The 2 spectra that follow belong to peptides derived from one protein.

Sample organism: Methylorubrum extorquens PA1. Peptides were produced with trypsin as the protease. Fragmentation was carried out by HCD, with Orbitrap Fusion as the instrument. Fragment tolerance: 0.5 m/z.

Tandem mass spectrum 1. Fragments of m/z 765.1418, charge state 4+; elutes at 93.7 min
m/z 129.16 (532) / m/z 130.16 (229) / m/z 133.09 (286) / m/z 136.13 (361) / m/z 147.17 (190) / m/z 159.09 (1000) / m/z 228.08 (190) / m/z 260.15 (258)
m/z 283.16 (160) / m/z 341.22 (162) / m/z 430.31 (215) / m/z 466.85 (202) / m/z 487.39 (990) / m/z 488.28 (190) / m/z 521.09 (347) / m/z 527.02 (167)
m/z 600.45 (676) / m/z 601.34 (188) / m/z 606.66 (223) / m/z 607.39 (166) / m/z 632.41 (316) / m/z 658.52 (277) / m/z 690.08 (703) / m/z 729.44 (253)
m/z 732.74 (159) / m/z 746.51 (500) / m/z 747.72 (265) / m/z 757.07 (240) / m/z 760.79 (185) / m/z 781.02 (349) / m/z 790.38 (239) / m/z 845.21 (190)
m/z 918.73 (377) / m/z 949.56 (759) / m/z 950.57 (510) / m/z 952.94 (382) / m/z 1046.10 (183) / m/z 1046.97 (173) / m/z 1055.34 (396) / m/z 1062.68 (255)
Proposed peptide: DGKPLFAGDKYADLSQEC[Carbamidomethyl]LWYIGGIIK
Confidence: 99%
Labelled peaks: y1-H2O = 129.16, imm Y = 136.13, y1 = 147.17, imm W = 159.09, y2 = 260.15, b3-H2O = 283.16, y4 = 430.31, y5 = 487.39, y5 M+1 = 488.28, b15(3+) = 527.02, y6 = 600.45, y6 M+1 = 601.34, b12(2+) = 632.41, b6 = 658.52, b13(2+) = 690.08, b7 = 729.44, b14(2+) = 746.51, precursor-H2O(4+) = 760.79, b15-H2O(2+) = 781.02, b15(2+) = 790.38, b17(2+) = 918.73, y8 = 949.56, y8 M+1 = 950.57, b19-H2O(2+) = 1046.10, b19(2+) = 1055.34, y9 = 1062.68

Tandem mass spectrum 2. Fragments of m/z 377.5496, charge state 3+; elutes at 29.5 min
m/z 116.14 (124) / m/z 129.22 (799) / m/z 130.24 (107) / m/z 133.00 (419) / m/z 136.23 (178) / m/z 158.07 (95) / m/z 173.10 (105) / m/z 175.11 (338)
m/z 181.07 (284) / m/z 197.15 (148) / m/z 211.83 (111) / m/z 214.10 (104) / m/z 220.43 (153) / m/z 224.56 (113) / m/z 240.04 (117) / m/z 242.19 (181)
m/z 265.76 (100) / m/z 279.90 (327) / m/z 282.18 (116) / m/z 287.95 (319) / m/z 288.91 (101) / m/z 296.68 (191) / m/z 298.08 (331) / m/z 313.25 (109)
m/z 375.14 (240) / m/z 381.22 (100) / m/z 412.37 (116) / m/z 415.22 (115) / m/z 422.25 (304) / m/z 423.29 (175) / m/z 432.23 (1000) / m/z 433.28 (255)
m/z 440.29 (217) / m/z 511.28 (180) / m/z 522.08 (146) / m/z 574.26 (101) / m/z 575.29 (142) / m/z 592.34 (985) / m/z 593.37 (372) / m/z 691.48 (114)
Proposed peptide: KIPTVC[Carbamidomethyl]GSLR
Confidence: 99%
Labelled peaks: y1-NH3 = 158.07, y1 = 175.11, a2 = 214.10, b2 = 242.19, y5(2+) = 296.68, y3 = 375.14, y4-NH3 = 415.22, b8(2+) or b4-H2O = 422.25, y4 = 432.23, y4 M+1 = 433.28, b4 = 440.29, y5-H2O = 574.26, y5-NH3 = 575.29, y5 = 592.34, y5 M+1 = 593.37, y6 = 691.48

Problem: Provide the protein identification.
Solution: Glutamine synthetase (glnA, A0A1S1P5A7).

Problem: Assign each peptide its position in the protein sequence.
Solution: DGKPLFAGDKYADLSQECLWYIGGIIK (278-304), KIPTVCGSLR (407-416).

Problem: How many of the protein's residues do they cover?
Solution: Coverage 8% (37/469 residues).